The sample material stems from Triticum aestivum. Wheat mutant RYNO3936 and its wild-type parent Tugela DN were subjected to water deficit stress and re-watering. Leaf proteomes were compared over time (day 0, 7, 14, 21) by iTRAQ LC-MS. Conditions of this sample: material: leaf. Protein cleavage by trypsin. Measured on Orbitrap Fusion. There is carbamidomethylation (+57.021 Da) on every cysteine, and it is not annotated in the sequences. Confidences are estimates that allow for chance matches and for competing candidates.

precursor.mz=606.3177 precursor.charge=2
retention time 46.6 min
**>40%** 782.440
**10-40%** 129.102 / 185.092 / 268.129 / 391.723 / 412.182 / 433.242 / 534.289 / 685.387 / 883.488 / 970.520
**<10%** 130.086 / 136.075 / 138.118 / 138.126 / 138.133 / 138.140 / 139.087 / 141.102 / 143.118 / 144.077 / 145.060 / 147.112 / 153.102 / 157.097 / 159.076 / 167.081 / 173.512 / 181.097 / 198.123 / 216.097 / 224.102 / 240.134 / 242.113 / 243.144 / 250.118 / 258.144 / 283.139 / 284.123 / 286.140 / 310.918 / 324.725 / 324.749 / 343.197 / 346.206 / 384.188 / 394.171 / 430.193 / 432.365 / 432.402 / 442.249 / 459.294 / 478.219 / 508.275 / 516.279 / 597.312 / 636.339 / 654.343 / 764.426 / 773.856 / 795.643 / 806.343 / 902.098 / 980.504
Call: GSPSTPPELAQK (confident, 99%)
Formula: C52H86N14O19; Calculated monoisotopic mass: 1210.6194 Da; Precursor error: +1.2 ppm; Bonds covered: 8 of 11; Cleavage: one end was not made by the enzyme; Order not fixed by the main ion series: G1-S2, P7-E8, A10-Q11
Fragment matches: 129.10 [y1-18] | 130.09 [y1-17] | 145.06 [b2] | 147.11 [y1] | 157.10 [internal SP-28] | 167.08 [internal SP-18] | 185.09 [internal SP] | 224.10 [b3-18] | 242.11 [b3] | 258.14 [y2-17] | 268.13 [internal PST-18] | 286.14 [internal PST] | 343.20 [y6^2+] | 346.21 [y3] | 391.72 [y7^2+] | 412.18 [b5-18] | 430.19 [b5] | 433.24 [y8-18^2+] | 442.25 [y8^2+] | 459.29 [y4] | 508.28 [internal PPELA] | 534.29 [y10^2+] | 597.31 [parent-18^2+] | 685.39 [y6] | 764.43 [y7-18] | 782.44 [y7] | 883.49 [y8] | 970.52 [y9]